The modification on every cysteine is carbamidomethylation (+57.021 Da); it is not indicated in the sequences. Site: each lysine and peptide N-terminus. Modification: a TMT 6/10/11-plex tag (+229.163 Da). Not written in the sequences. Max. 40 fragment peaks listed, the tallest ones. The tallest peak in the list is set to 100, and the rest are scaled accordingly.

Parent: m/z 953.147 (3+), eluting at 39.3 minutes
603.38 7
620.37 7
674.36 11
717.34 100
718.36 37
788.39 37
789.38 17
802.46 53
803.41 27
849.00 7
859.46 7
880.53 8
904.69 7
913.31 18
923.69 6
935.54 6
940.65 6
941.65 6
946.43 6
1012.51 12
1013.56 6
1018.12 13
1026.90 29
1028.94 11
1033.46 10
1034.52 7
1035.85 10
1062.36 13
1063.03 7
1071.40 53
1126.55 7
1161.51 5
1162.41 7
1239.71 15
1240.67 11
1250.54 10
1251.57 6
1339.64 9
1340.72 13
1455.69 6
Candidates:
* GGTSAAQPLNLSQNQQSSAAPTSQER, probability 0.99
Modified residues: only the fixed ones
Calculated monoisotopic mass: 2856.4165 Da
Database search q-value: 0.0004
Species: Homo sapiens
Neutral mass: 2856.419 Da
Residues the ladder does not order: G1-A5, P8-L9, S12-Q15, T22-R26
Fragment assignments: b5 at 603.38 | y5 at 620.37 | b6 at 674.36 | y6 at 717.34 | y6 M+1 at 718.36 | y7 at 788.39 | y7 M+1 at 789.38 | b7 at 802.46 | b7 M+1 at 803.41 | b15²⁺ at 849.00 | y8 at 859.46 | b16²⁺ at 913.31 | y17²⁺ at 923.69 | y9 at 946.43 | b9 at 1012.51 | b9 M+1 at 1013.56 | y19²⁺ at 1028.94 | y10 at 1033.46 | y10 M+1 at 1034.52 | b19²⁺ at 1035.85 | b20²⁺ at 1071.40 | b10 at 1126.55 | y11 at 1161.51 | b11 at 1239.71 | b11 M+1 at 1240.67

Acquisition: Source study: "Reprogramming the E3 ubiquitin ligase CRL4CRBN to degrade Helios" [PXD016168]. Species sampled: Homo sapiens. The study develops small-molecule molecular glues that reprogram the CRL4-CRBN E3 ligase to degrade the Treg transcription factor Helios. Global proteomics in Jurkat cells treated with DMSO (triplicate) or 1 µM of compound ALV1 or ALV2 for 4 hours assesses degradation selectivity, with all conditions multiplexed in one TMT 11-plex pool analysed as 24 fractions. Experimental condition: run type: fraction series; strain: Jurkat; material: cells; health: T-cell acute lymphoblastic leukemia cell line; time: 4 hours; tmt channels: vehicle (DMSO) x3, ALV1 1 µM, ALV2 1 µM; fraction: 2. Protein cleavage by trypsin. How were the spectra acquired? On Orbitrap Fusion Lumos, using CID. Expect fragment mass errors of up to 0.5 m/z.